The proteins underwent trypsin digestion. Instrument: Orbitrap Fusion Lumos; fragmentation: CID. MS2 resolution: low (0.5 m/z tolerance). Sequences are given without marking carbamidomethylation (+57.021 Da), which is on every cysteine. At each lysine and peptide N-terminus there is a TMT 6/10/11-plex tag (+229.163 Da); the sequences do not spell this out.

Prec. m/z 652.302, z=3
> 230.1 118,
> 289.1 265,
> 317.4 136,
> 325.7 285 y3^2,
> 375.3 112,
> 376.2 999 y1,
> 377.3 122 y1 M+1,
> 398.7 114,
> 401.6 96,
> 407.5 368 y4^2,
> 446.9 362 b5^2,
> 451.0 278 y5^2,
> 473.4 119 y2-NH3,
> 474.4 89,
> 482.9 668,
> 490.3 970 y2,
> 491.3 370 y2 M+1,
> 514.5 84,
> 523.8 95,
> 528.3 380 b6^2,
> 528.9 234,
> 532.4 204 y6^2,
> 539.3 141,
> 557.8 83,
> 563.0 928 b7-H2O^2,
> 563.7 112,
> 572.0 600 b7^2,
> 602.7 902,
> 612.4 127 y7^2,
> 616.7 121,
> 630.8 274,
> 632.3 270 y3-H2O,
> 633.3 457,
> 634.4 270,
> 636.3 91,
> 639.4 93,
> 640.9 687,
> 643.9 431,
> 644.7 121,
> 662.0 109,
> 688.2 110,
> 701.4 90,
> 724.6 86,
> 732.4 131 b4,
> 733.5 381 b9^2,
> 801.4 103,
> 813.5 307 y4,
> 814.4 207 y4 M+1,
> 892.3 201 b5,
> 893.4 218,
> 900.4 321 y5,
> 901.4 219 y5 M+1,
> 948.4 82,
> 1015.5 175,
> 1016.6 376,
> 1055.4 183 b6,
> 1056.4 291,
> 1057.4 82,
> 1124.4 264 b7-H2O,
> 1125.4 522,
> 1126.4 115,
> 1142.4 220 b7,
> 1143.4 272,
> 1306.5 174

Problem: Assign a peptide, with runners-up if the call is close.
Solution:
#1 VCDQCYSYCNK (confidence 0.99)

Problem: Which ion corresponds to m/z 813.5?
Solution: m/z 813.5 represents y4, namely the last 4 residues (YCNK), charge 1+.

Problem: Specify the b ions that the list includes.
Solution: b4, b5, b6, b7 and b9.

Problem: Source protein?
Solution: Zinc finger FYVE domain-containing protein 26 (ZFYVE26, Q68DK2), residues 1863 to 1873.